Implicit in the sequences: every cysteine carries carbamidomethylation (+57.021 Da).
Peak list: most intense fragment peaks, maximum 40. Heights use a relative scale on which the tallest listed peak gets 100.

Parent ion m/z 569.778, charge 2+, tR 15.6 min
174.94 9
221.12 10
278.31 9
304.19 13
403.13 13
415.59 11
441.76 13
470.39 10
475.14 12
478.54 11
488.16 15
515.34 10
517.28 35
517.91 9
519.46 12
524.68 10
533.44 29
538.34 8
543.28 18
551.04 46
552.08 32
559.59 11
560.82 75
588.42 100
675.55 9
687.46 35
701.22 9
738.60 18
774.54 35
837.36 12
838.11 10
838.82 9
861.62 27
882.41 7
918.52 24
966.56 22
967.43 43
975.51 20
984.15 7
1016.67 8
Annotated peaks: {"y1": 174.94, "b2": 221.12, "b3": 278.31, "y2": 304.19, "y3": 403.13, "y4": 517.28, "b6": 551.04, "p-H2O^2+": 560.82, "y5": 588.42, "y6": 687.46, "y7": 774.54, "y8": 861.62, "y9": 918.52, "y10": 975.51}
Top hit: YGGSSVANVER
P(correct): 0.99
Elemental formula: C47H75N15O18; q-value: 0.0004; Neutral mass: 1137.541 Da

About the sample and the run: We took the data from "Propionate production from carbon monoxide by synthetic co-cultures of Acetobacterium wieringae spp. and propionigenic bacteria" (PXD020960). Species listed for the study: Acetobacterium wieringae and Anaerotignum neopropionicum DSM 3847. Conditions of this sample: strain: Acetobacterium wieringae strain JM + Anaerotignum neopropionicum DSM 3847; material: cell pellet; treatment: carbon monoxide with 20 mM acetate; medium: basal medium with 1 mM formate, 0.1 g/L yeast extract, 20 mM acetate, CO/N2/CO2 (50:30:20) headspace; time: day 15; extract: SDS lysate, in-gel trypsin digest; fraction: gel slice 2. Peptides were produced with trypsin as the protease. Spectra were recorded on LTQ Orbitrap using CID fragmentation. Fragment masses are of low resolution, good to about 0.5 m/z.